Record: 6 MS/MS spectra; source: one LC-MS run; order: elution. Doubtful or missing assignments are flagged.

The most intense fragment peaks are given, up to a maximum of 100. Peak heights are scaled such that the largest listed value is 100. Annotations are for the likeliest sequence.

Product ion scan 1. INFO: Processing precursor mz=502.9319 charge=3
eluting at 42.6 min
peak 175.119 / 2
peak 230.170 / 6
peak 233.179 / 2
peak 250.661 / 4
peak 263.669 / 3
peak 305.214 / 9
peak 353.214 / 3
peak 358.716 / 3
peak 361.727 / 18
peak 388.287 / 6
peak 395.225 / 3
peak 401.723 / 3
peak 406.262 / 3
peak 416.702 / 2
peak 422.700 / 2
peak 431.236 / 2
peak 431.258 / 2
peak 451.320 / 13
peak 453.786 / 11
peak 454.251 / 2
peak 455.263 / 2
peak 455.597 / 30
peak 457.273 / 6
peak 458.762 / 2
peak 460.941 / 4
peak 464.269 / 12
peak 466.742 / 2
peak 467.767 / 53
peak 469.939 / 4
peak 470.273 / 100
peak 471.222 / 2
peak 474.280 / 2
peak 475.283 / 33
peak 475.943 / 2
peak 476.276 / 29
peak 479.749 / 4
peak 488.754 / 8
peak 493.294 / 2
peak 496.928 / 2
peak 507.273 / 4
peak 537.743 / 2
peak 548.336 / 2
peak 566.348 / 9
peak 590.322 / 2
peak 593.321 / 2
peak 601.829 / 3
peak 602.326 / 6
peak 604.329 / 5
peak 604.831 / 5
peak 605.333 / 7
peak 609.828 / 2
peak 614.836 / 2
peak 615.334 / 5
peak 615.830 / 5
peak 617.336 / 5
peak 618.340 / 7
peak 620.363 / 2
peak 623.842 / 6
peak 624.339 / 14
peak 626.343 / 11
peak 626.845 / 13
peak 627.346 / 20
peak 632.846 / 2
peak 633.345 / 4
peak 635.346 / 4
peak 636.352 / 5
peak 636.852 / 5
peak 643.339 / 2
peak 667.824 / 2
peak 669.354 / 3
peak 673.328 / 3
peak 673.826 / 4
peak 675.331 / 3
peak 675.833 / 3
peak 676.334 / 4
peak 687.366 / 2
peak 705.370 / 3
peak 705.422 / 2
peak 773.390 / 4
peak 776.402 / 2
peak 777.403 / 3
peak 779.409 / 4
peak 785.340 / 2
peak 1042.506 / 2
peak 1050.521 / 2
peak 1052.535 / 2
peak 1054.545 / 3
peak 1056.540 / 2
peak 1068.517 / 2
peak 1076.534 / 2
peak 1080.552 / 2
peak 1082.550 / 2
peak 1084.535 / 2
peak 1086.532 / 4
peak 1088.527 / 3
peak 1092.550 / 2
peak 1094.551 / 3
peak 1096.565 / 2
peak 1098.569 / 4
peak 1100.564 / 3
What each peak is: 470.27 -> precursor-H3PO4^3 | 467.77 -> y5^2 | 475.28 -> b2-H3PO4 | 361.73 -> y3^2 | 451.32 -> y1 | 305.21 -> tag ion | 566.35 -> y2 | 479.75 -> b6-H3PO4^2 | 406.26 -> b1 | 353.21 -> y3-NH3^2 | 687.37 -> b4-H3PO4 | 458.76 -> y5-H2O^2 | 705.42 -> y3-NH3 | 785.34 -> b4 | 496.93 -> precursor-H2O^3 | 548.34 -> y2-H2O | 471.22 -> b5^2
Suggested sequence: [TMTpro]-TS[Phospho]PDRDK[TMTpro] (95%)
Molecular formula: C48[13C]14H106N13[15N]4O23P | Calculated mass: 1505.7736 Da | Intensity explained: 41% | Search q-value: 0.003 | Protein's organism: Homo sapiens | Precursor neutral mass: 1505.774 Da | Order not fixed by the main ion series: P3-D4

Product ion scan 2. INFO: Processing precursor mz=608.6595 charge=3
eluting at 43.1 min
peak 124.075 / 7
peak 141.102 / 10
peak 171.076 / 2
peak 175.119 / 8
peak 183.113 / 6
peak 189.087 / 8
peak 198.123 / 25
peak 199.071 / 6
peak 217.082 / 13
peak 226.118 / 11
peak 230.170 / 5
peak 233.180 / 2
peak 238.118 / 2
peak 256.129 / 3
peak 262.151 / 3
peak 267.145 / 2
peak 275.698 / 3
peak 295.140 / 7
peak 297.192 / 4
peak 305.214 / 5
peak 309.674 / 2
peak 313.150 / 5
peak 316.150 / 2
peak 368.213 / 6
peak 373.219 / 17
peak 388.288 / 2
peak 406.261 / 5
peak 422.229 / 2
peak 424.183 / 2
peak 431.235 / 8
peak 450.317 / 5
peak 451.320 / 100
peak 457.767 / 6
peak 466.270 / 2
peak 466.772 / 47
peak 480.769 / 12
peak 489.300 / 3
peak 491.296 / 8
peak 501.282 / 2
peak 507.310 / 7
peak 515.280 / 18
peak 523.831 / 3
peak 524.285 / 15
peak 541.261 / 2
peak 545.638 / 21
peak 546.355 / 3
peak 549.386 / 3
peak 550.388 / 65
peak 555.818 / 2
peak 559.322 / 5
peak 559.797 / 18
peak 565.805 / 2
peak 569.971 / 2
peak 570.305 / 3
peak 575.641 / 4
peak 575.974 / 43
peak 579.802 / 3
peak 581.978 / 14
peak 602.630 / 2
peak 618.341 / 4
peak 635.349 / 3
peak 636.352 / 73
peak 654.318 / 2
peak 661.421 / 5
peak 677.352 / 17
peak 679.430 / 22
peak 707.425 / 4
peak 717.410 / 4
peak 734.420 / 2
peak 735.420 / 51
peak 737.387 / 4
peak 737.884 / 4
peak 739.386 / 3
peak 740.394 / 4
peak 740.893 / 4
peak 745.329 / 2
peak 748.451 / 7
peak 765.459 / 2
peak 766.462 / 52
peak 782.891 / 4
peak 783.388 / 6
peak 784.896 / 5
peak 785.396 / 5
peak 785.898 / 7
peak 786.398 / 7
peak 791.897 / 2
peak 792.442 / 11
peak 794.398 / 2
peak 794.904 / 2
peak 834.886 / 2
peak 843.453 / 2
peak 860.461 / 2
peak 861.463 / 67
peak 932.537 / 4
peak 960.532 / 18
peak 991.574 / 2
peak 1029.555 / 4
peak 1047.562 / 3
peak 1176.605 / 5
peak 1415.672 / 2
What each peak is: 451.32 -> y1 | 636.35 -> b3 | 861.46 -> b6-H3PO4 | 550.39 -> y2 | 766.46 -> y4 | 735.42 -> b4 | 679.43 -> y3 | 960.53 -> b7-H3PO4 | 217.08 -> int SE | 792.44 -> b5 | 189.09 -> int SE-CO | 507.31 -> b2 | 748.45 -> y4-H2O | 199.07 -> int SE-H2O | 406.26 -> b1 | 305.21 -> tag ion | 1176.61 -> b9-H3PO4 | 661.42 -> y3-H2O | 707.43 -> a4 | 717.41 -> b4-H2O | 618.34 -> b3-H2O | 1047.56 -> b8-H3PO4 | 489.30 -> b2-H2O | 275.70 -> y2^2 | 991.57 -> y7-H3PO4 | 316.15 -> int VSE
Suggested sequence: [TMTpro]-TTEVGS[Phospho]VSEVK[TMTpro] (99%)
Molecular formula: C63[13C]14H133N14[15N]4O29P | Calculated mass: 1822.9575 Da | Intensity explained: 53% | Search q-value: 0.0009 | Protein's organism: Homo sapiens | Precursor neutral mass: 1822.957 Da | Order not fixed by the main ion series: S6-V7

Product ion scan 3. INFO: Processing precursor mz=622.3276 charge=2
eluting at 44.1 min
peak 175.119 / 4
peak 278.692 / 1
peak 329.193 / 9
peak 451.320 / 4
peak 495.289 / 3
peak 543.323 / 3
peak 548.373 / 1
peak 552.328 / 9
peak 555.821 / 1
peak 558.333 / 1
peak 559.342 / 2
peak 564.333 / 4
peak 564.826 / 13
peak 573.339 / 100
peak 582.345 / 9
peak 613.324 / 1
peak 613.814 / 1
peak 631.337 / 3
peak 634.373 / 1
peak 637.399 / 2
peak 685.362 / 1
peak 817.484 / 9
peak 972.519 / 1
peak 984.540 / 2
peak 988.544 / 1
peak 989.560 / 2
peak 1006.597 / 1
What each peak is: 573.34 -> precursor-H3PO4^2 | 817.48 -> b5-H3PO4 | 329.19 -> y3 | 175.12 -> y1 | 613.32 -> precursor-H2O^2 | 685.36 -> y7-H3PO4 | 613.81 -> precursor-NH3^2
Suggested sequence: [TMTpro]-RSSLS[Phospho]PGR (65%) or [TMTpro]-RS[Phospho]SLSPGR (10%) or [TMTpro]-RSS[Phospho]LSPGR (10%)
Protein's organism: Homo sapiens | Precursor neutral mass: 1242.641 Da

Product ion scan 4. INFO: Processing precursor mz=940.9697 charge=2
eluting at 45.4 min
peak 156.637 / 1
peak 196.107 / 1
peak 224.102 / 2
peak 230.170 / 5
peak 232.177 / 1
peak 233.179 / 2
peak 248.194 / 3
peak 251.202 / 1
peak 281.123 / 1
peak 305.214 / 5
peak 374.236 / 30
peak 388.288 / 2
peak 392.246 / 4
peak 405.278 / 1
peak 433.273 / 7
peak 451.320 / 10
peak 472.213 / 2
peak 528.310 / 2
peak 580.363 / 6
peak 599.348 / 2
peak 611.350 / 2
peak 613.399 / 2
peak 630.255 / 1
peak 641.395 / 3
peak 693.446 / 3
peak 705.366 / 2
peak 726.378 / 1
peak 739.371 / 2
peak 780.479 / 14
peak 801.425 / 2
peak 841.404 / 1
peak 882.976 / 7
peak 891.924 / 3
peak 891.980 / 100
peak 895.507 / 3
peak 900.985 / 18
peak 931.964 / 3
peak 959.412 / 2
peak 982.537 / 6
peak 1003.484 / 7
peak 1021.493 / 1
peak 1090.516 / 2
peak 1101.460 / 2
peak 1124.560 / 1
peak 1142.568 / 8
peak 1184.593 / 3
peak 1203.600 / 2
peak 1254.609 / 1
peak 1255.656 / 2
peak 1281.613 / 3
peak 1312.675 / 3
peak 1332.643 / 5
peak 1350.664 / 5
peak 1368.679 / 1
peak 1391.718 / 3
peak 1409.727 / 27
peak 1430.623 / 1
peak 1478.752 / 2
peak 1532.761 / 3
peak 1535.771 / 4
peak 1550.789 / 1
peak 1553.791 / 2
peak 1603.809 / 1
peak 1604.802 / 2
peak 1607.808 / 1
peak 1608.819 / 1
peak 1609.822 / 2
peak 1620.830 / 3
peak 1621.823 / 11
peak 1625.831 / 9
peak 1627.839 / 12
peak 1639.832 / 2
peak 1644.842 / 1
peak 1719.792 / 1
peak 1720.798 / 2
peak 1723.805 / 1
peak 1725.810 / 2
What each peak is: 891.98 -> precursor-H3PO4^2 | 1409.73 -> y10 | 780.48 -> y4 | 451.32 -> y1 | 1142.57 -> y7 | 1003.48 -> b7-H3PO4 | 982.54 -> y6 | 580.36 -> y2 | 1332.64 -> b10-H3PO4 | 305.21 -> tag ion | 641.40 -> b4-H3PO4 | 1391.72 -> y10-H2O | 1312.68 -> y9 | 931.96 -> precursor-H2O^2 | 693.45 -> y3 | 895.51 -> y5 | 1255.66 -> y8 | 1203.60 -> b9-H3PO4 | 1101.46 -> b7 | 705.37 -> y10^2 | 801.43 -> b5-H3PO4 | 528.31 -> b3-H3PO4 | 739.37 -> b4 | 1090.52 -> b8-H3PO4 | 472.21 -> b1 | 630.26 -> int PGLC[Carbamidomethyl]SD | 1124.56 -> y7-H2O | 1430.62 -> b10
Suggested sequence: [TMTpro]-S[Phospho]PGLC[Carbamidomethyl]SDSLEK[TMTpro] (99%)
Molecular formula: C64[13C]14H132N15[15N]4O29PS | Calculated mass: 1879.9248 Da | Intensity explained: 57% | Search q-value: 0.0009 | Protein's organism: Homo sapiens | Precursor neutral mass: 1879.925 Da | Order not fixed by the main ion series: none

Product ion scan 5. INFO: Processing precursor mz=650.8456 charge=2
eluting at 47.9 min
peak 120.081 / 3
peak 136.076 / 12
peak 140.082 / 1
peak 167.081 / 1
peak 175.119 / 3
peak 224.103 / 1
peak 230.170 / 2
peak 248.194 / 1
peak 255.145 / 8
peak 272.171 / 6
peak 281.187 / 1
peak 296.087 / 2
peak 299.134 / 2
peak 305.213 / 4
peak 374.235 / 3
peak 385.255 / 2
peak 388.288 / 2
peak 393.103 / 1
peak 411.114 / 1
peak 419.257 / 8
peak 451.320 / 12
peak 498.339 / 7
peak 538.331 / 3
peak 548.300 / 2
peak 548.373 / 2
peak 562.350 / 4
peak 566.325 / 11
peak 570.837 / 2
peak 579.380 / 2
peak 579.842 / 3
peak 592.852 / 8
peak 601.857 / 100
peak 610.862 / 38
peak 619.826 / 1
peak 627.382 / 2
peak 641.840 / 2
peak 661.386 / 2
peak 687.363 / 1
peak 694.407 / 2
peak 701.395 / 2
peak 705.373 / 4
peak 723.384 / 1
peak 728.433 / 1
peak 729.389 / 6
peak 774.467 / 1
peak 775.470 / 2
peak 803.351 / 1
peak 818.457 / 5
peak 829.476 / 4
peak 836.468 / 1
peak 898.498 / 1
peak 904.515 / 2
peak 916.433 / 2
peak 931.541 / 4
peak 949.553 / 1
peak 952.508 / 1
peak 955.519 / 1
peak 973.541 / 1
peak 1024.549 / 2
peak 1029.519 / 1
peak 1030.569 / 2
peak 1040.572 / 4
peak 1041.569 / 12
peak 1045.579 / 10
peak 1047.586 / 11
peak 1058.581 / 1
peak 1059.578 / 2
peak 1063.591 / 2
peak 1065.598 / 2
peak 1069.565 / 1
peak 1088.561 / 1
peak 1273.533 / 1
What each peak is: 601.86 -> precursor-H3PO4^2 | 255.15 -> y2-NH3 | 498.34 -> y4 | 272.17 -> y2 | 818.46 -> b5-H3PO4 | 705.37 -> b4-H3PO4 | 931.54 -> b6-H3PO4 | 829.48 -> y7 | 305.21 -> tag ion | 175.12 -> y1 | 641.84 -> precursor-H2O^2 | 916.43 -> b5 | 385.26 -> y3 | 627.38 -> y5 | 803.35 -> b4 | 728.43 -> y6 | 1029.52 -> b6
Suggested sequence: [TMTpro]-S[Phospho]TTELLPR (99%)
Molecular formula: C47[13C]7H95N12[15N]2O20P | Calculated mass: 1299.6760 Da | Intensity explained: 43% | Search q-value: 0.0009 | Protein's organism: Homo sapiens | Precursor neutral mass: 1299.677 Da | Order not fixed by the main ion series: none

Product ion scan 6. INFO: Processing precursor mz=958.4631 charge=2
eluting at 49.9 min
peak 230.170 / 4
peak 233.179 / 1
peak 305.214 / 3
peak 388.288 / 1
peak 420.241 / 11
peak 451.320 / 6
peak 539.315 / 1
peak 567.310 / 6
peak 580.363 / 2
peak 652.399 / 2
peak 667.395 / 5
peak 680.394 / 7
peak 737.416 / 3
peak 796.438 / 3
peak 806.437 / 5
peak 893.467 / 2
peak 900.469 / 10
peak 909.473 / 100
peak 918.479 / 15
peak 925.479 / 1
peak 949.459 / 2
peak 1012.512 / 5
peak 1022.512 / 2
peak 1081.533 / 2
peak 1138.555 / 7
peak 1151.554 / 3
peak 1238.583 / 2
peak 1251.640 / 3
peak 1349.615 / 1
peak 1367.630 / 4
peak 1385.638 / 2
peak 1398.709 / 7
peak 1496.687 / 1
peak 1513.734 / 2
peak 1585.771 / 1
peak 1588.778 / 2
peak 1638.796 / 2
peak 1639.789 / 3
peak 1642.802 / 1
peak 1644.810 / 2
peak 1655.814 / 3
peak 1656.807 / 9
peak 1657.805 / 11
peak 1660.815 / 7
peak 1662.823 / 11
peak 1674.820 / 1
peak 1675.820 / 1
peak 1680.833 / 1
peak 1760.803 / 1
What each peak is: 909.47 -> precursor-H3PO4^2 | 420.24 -> b1 | 1138.56 -> y8-H3PO4 | 1398.71 -> y10-H3PO4 | 680.39 -> b3 | 451.32 -> y1 | 567.31 -> b2 | 806.44 -> b5-H3PO4 | 667.40 -> y3 | 1012.51 -> y6 | 1367.63 -> b10-H3PO4 | 1151.55 -> b8-H3PO4 | 796.44 -> y4 | 1251.64 -> y9-H3PO4 | 305.21 -> tag ion | 737.42 -> b4 | 1022.51 -> b7-H3PO4 | 1081.53 -> y7-H3PO4 | 580.36 -> y2 | 949.46 -> precursor-H2O^2 | 652.40 -> a3 | 1238.58 -> b9-H3PO4 | 893.47 -> b6-H3PO4 | 1349.62 -> y9 | 539.32 -> a2 | 1496.69 -> y10 | 925.48 -> y5
Suggested sequence: [TMTpro]-DFLGS[Phospho]SEESEK[TMTpro] (98%)
Molecular formula: C67[13C]14H129N14[15N]4O32P | Calculated mass: 1914.9109 Da | Intensity explained: 68% | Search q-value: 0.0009 | Protein's organism: Homo sapiens | Precursor neutral mass: 1914.912 Da | Order not fixed by the main ion series: none

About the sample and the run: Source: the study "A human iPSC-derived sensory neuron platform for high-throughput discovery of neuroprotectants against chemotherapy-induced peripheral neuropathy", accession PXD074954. Sample: Homo sapiens. The sample: run type: fraction series; extract: Fe-NTA phosphopeptide enrichment; fraction: 2. Enzyme used for proteolysis: trypsin. Instrument used: Orbitrap Ascend. Fragmentation used: HCD.